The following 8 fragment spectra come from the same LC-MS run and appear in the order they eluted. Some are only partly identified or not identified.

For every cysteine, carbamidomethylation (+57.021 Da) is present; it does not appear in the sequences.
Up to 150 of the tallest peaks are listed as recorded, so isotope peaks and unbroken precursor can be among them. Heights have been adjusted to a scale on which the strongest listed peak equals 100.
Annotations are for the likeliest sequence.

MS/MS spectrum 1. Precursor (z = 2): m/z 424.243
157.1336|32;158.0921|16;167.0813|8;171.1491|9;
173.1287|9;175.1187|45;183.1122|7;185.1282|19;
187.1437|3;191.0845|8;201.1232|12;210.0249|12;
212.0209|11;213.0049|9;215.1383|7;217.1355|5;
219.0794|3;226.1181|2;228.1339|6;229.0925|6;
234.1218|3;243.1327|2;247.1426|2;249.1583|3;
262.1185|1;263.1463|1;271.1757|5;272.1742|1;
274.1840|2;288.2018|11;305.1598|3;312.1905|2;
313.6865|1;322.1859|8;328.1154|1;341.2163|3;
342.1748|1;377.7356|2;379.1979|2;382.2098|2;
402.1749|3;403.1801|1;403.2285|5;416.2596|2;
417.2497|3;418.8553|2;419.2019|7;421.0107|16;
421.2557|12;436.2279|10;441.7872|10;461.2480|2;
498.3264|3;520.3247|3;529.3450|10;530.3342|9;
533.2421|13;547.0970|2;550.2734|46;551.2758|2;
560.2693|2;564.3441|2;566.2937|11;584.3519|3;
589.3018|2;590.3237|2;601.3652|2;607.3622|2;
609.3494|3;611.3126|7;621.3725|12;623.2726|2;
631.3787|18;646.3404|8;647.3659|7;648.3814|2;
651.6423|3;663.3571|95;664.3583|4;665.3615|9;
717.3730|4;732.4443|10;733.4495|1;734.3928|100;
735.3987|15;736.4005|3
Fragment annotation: 175.1187 y1 +R, 322.1859 y2 +F, 436.2279 y3 +N, 550.2734 y4 +N, 663.3571 y5 +L, 734.3928 y6 +A, 185.1282 b2 +IA, 158.0921 y1-NH3, 305.1598 y2-NH3, 419.2019 y3-NH3, 533.2421 y4-NH3, 717.3730 y6-NH3, 157.1336 a2, 228.1339 int. LN, 229.0925 int. NN, 234.1218 int. NF-CO, 262.1185 int. NF, 342.1748 int. LNN, 551.2758 y4 M+1, 664.3583 y5 M+1, 735.3987 y6 M+1, 736.4005 y6 M+2
Sequence: IALNNFR, secure, 99%

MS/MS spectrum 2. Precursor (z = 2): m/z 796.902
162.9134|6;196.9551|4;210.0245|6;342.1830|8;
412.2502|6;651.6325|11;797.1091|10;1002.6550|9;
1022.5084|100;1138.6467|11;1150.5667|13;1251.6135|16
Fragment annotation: 1022.5084 y10, 1150.5667 y12 +GA, 1251.6135 y13 +T, 342.1830 b3 +MPL
Sequence: MPLTGAPSSLTSSTSR, uncertain, 60%; something else, uncertain, 40%

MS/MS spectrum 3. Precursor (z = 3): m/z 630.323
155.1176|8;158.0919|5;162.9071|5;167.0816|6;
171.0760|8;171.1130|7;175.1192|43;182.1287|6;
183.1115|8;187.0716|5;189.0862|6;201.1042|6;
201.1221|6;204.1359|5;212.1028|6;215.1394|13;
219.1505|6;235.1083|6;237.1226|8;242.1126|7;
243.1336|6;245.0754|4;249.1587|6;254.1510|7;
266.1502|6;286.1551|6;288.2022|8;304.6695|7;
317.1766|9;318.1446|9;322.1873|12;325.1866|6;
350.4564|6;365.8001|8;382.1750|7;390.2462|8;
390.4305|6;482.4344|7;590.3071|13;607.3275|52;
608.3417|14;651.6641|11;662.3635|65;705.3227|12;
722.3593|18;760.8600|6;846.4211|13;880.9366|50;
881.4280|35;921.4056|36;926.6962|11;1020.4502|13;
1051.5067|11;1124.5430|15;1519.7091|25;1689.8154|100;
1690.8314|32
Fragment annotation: 175.1192 y1 +R, 322.1873 y2 +F, 607.3275 y4 +ER, 722.3593 y5 +D, 1519.7091 y12, 1689.8154 y14 +GL, 880.9366 y15^2+ +A, 158.0919 y1-NH3, 590.3071 y4-NH3, 705.3227 y5-NH3, 921.4056 y7-NH3, 182.1287 b2-H2O, 183.1115 b2-NH3, 171.0760 int. TS-H2O, 171.1130 int. GL, 189.0862 int. TS, 201.1221 int. VT, 215.1394 int. LT, 235.1083 int. SF, 245.0754 int. DE, 382.1750 int. SFF, 1690.8314 y14 M+1
Sequence: KAGLTSFFVTDDERFR, probable, 90%

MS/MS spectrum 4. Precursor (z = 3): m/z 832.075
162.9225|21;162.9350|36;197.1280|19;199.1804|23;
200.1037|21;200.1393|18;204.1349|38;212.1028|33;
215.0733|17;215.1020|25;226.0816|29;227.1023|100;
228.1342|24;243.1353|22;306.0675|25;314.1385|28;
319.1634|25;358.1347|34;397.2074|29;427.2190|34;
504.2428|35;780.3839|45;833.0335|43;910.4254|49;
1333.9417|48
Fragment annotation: 204.1349 y2 +GK, 319.1634 y3 +D, 504.2428 y5 +NA, 780.3839 y7 +LY, 228.1342 b2 +IN, 200.1393 a2, 358.1347 int. NQD, 427.2190 int. LSPE
Sequence: INQDNFLSPEISGGIELYNADGK, uncertain, 60%; something else, uncertain, 40%

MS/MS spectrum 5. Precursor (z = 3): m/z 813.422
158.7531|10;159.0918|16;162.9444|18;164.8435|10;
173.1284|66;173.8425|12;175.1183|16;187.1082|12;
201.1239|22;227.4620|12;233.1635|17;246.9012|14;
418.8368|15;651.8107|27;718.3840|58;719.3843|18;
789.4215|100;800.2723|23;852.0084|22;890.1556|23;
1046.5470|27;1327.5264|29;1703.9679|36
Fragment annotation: 175.1183 y1 +R, 718.3840 y7, 789.4215 y8 +A, 1046.5470 y11 +SAV, 201.1239 b2 +SI, 173.1284 a2, 719.3843 y7 M+1
Sequence: SISLSADGNLYSALSAVAGQTGSIR, uncertain, 60%; something else, uncertain, 40%

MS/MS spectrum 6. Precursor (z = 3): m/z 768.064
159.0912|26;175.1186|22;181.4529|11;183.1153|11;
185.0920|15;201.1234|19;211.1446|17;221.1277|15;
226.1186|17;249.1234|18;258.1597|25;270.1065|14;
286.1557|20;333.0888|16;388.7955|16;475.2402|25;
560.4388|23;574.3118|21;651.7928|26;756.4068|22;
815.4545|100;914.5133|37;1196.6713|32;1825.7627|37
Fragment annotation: 175.1186 y1 +R, 475.2402 y3 +YH, 574.3118 y4 +V, 815.4545 y7 +AAV, 914.5133 y8 +V, 286.1557 b2 +WV, 258.1597 a2, 201.1234 int. VT, 211.1446 int. PL, 221.1277 int. TF-CO, 226.1186 int. AGP, 249.1234 int. TF, 333.0888 int. CGD, 159.0912 immonium W
Sequence: WVTFLCGDAGPLAVAAVVYHR, probable, 90%

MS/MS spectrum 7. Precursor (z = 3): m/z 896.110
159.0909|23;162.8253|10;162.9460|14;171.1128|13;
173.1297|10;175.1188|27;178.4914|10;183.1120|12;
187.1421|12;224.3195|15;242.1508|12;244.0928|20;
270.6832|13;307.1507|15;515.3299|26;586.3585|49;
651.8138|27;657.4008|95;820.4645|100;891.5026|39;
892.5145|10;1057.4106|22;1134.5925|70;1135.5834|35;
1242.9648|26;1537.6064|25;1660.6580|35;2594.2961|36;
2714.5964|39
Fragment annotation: 175.1188 y1 +R, 515.3299 y5, 586.3585 y6 +A, 657.4008 y7 +A, 820.4645 y8 +Y, 891.5026 y9 +A, 1134.5925 y11 +NE, 171.1128 int. VA, 242.1508 int. LQ, 244.0928 int. NE
Sequence: GEFYNESSNLQVAINEAYAAGLIGR, probable, 90%

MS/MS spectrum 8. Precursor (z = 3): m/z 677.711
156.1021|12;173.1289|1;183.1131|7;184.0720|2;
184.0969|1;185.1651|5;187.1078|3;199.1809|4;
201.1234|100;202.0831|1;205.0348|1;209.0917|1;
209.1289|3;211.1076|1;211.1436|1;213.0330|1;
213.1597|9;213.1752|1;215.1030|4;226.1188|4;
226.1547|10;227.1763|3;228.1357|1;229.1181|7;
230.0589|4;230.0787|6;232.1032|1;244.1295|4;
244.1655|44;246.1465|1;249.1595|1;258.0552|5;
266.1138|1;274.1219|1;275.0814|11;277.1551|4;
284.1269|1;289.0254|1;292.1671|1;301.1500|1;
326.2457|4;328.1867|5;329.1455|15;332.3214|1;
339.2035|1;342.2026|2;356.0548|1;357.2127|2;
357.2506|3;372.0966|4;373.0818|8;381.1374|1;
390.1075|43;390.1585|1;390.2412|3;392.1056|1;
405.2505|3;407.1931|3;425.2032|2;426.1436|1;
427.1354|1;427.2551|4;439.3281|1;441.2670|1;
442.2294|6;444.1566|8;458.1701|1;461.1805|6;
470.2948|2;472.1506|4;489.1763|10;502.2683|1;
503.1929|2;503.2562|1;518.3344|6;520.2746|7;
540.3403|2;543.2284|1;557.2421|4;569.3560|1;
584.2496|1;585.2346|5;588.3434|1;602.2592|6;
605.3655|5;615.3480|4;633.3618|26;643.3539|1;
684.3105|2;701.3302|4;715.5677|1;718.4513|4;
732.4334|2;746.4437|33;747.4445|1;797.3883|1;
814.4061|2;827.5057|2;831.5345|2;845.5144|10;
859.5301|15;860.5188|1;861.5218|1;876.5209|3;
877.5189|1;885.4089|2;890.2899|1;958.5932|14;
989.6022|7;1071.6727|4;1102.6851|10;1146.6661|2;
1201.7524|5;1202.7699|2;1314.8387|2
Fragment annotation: 244.1655 y2 +PK, 357.2506 y3 +I, 876.5209 y7, 989.6022 y8 +L, 1102.6851 y9 +L, 1201.7524 y10 +V, 1314.8387 y11 +L, 229.1181 b2 +DI, 503.1929 b4 +CN, 226.1547 y2-H2O, 211.1076 b2-H2O, 201.1234 a2, 326.2457 int. LVL, 328.1867 int. DVL, 329.1455 int. NDV, 342.2026 int. LLD, 357.2127 int. LDK, 390.1075 int. CND, 390.2412 int. YLI, 405.2505 int. KYL, 407.1931 int. DKY, 427.2551 int. DVLV, 439.3281 int. LVLL, 441.2670 int. VLLD, 442.2294 int. NDVL, 470.2948 int. LLDK, 489.1763 int. CNDV, 518.3344 int. KYLI, 520.2746 int. LDKY, 877.5189 y7 M+1
Sequence: DICNDVLVLLDKYLIPK, probable, 90%; DICNVDLVLLDKYLIPK, outside chance, 5%
The order of two neighbouring residues is in doubt.

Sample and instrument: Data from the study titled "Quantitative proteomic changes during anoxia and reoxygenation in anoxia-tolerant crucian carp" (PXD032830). The study asks how the proteome of the anoxia-tolerant crucian carp responds to anoxia and reoxygenation. Brain, heart and liver from fish kept in normoxia, five days of anoxia, or five days of anoxia plus one day of reoxygenation (six fish per group) were analysed by label-free proteomics. enzyme=trypsin. Instrument for these spectra: Q Exactive.